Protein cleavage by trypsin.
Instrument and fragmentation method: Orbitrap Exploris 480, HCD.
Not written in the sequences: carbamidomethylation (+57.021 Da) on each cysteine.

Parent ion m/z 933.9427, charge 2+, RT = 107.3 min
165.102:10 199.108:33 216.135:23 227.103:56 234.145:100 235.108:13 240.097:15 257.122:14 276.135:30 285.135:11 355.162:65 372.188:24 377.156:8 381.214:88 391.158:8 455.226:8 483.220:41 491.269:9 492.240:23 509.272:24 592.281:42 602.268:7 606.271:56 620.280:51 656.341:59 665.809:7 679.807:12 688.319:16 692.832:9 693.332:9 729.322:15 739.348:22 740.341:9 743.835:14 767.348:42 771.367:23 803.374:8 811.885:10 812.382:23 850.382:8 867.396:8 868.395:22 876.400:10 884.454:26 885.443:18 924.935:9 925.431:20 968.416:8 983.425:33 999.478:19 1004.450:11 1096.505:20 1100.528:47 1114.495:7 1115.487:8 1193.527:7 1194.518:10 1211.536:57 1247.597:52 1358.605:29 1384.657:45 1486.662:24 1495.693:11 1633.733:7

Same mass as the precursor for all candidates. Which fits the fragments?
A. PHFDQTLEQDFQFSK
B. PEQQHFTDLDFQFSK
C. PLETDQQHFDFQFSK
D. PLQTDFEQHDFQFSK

Choice B, PEQQHFTDLDFQFSK. Matches among the b and y ions: 13 for A, 26 for B, 15 for C and 13 for D.

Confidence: high, 90%
Explained peaks: 234.145 y2 | 381.214 y3 | 509.272 y4 | 656.341 y5 | 771.367 y6 | 884.454 y7 | 999.478 y8 | 1100.528 y9 | 1247.597 y10 | 1384.657 y11 | 692.832 y11++ | 227.103 b2 | 355.162 b3 | 483.220 b4 | 620.280 b5 | 767.348 b6 | 868.395 b7 | 983.425 b8 | 1096.505 b9 | 1211.536 b10 | 606.271 b10++ | 1358.605 b11 | 679.807 b11++ | 1486.662 b12 | 743.835 b12++ | 1633.733 b13 | 216.135 y2-H2O | 1495.693 y12-NH3 | 811.885 y13-H2O++ | 812.382 y13-NH3++ | 876.400 y14-H2O++ | 602.268 b5-H2O | 850.382 b7-H2O | 1193.527 b10-H2O | 1194.518 b10-NH3 | 199.108 a2 | 455.226 a4 | 592.281 a5 | 739.348 a6 | 924.935 precursor-H2O++ | 925.431 precursor-NH3++ | 235.108 int. FS | 276.135 int. FQ | 285.135 int. HF | 693.332 y11++ isotope